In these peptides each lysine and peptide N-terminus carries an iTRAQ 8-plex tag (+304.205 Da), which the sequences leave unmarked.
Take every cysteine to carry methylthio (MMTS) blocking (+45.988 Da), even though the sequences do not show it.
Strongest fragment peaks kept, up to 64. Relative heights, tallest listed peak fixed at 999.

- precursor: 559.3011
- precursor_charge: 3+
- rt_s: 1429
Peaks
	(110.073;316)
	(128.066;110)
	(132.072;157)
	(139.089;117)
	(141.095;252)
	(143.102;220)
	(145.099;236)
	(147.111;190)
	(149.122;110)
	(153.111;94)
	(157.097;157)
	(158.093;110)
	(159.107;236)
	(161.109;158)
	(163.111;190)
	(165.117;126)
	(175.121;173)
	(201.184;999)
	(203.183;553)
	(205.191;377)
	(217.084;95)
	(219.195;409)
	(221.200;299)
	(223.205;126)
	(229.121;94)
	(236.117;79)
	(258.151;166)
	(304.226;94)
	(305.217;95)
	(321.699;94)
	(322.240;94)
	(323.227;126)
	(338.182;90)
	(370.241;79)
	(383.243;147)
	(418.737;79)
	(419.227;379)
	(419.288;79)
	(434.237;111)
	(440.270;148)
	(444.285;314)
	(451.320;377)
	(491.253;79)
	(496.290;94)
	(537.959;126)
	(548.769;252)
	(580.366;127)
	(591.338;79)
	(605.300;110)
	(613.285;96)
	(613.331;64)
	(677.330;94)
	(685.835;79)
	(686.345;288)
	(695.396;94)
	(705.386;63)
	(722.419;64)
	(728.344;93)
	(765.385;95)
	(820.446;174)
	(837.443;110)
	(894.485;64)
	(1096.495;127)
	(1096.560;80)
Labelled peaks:
- 451.320: y1 +K
- 580.366: y2 +E
- 695.396: y3 +D
- 722.419: b3 +RFN
- 837.443: b4 +D
- 419.227: b4²⁺
- 894.485: b5 +G
- 491.253: b6²⁺ +S
- 548.769: b7²⁺ +D
- 613.285: b8²⁺ +E
- 765.385: y4-NH3
- 705.386: b3-NH3
Proposed sequence: RFNDGSDEK
Assignment confidence: confident, 99%
Elemental formula: C57[13C]14H114N20[15N]2O24; Calculated mass: 1674.8787 Da; Matched intensity: 16%; Bond coverage: 6 of 8; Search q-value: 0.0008; Protein's organism: Homo sapiens; Observed mass: 1674.881 Da

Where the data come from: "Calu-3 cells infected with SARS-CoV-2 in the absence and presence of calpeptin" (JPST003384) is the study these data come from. Species: Homo sapiens. The study examines how the proteome of the human lung adenocarcinoma cell line Calu-3 changes on SARS-CoV-2 infection. Infection was done with and without calpeptin, a cysteine protease inhibitor that acts on the viral protease Mpro and on host cathepsin L and calpain. Each sample was fractionated, apparently by cation exchange, and the fractions were analysed by LC-MS/MS. Sample conditions: strain: Calu-3; material: cells. Enzyme used for proteolysis: trypsin. Note that the instrument was TripleTOF 5600.